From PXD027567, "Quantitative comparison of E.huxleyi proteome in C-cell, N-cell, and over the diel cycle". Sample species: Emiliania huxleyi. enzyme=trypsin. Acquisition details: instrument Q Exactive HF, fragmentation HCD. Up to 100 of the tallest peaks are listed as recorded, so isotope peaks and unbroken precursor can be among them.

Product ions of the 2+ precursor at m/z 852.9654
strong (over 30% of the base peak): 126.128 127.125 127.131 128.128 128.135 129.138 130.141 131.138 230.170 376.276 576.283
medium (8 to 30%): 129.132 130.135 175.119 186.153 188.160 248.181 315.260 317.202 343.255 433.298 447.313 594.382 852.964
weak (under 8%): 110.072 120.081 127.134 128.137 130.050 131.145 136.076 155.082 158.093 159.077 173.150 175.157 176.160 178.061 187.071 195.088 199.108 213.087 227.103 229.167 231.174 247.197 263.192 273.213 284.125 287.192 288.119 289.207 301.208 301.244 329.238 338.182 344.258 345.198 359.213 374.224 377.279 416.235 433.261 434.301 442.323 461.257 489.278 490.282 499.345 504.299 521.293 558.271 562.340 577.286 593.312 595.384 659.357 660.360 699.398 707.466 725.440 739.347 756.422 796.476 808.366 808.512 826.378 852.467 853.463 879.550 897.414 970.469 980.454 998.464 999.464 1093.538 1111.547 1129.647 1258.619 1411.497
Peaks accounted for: immonium F = 120.081; reporter ion = 126.128; reporter ion = 127.125; reporter ion = 127.131; reporter ion = 127.134; reporter ion = 128.128; reporter ion = 128.135; reporter ion = 128.137; reporter ion = 129.132; reporter ion = 129.138; reporter ion = 130.135; reporter ion = 130.141; reporter ion = 131.138; reporter ion = 131.145; immonium Y = 136.076; intact tag = 230.170; intact tag iso1 = 231.174; a1 = 289.207; b1 = 317.202; b2 = 374.224; y1 = 376.276; y1 iso1 = 377.279; a3 = 433.261; y2 = 447.313; b3 = 461.257; b4-H2O = 558.271; b4 = 576.283; b4 iso1 = 577.286; y3 = 594.382; y3 iso1 = 595.384; y4 = 707.466; b5 = 739.347; b6-H2O = 808.366; y5 = 808.512; b6 = 826.378; parent++ = 852.964; parent++ iso1 = 853.463; y6 = 879.550; b7 = 897.414; a8 = 970.469; b8-H2O = 980.454; b8 = 998.464; b8 iso1 = 999.464; b9-H2O = 1093.538; b9 = 1111.547; y8 = 1129.647; b10 = 1258.619
Sequence: (tmt)-SGSDYSATIFAK(tmt) [confident, 99%]
Modified residues: a TMT 6/10/11-plex tag on the N-terminus and a TMT 6/10/11-plex tag on K12
Elemental formula: C71[13C]8H123N15[15N]2O24
Theoretical neutral mass: 1703.9136 Da
Error: +1.6 ppm
Share of listed intensity explained: 78%
Backbone bonds with an ion: 11 of 11
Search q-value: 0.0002
Protein's organism: Emiliania huxleyi
Measured neutral mass: 1703.916 Da
Stretches of unproven order: none